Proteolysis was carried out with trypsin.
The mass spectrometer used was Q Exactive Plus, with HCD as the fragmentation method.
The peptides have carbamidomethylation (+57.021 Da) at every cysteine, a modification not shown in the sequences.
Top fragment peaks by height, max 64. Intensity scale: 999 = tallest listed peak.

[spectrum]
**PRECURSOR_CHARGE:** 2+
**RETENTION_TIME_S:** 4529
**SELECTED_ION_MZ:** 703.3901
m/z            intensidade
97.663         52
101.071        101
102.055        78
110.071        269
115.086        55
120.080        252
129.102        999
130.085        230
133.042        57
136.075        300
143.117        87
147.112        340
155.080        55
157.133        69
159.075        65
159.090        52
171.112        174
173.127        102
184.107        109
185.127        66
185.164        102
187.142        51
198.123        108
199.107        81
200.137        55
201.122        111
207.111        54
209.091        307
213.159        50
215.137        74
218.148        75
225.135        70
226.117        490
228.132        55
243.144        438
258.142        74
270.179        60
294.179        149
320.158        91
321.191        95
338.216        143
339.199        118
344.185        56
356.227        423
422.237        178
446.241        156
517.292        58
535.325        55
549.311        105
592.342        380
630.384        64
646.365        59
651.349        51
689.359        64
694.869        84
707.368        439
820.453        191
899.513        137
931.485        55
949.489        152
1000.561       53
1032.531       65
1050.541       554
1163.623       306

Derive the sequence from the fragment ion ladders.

Neutral precursor mass: 1404.766 Da, from m/z 703.3901 at charge 2+.

The y series goes from the C-terminus, and its starting value is water plus a proton (19.018):
y1 147.112: +128.094 = K
y2 294.179: +147.067 = F
y 422.237: +128.058 = possibly Q, or A + G (order not shown)
y 535.325: +113.088 = L/I
y 592.342: +57.017 = G
y 707.368: +115.026 = a gap consistent with D
y 820.453: +113.085 = L/I
y 949.489: +129.036 = E
y 1050.541: +101.052 = T
y 1163.623: +113.082 = L/I
Final y -> MH+: 242.15 = possibly K + N (order not shown)

Start at 1.007 (a proton) and follow the b series from the N-terminus:
b2 243.144: +242.137 = possibly E + L/I, or K + N (order not shown)
b3 356.227: +113.083 = L/I

The steps fix (242.137 Da)LTEL(115.026 Da)GL(128.058 Da)FK, where a mass stands for residues that they leave open. Each L may be isoleucine.

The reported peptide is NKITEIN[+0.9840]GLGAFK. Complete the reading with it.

The gap of 242.137 is NK, calculated 242.138.
The gap of 115.026 is N[+0.9840], calculated 115.027.
The gap of 128.058 is GA, calculated 128.059.
Total: 1404.761 Da calculated, 1404.766 Da from the precursor.

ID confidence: confident, 99%
Peak labels:
147.11  y1
294.18  y2
422.24  y4
535.33  y5
592.34  y6
707.37  y7
820.45  y8
949.49  y9
1050.54  y10
1163.62  y11
646.37  y12(2+)
243.14  b2
356.23  b3
129.10  y1-H2O
130.09  y1-NH3
931.49  y9-H2O
1032.53  y10-H2O
225.14  b2-H2O
226.12  b2-NH3
338.22  b3-H2O
339.20  b3-NH3
694.87  precursor-NH3(2+)
143.12  int(GL-CO)
171.11  int(GL)
187.14  int(IT-CO)
215.14  int(IT)
228.13  int(GLG)
102.06  imm. E
120.08  imm. F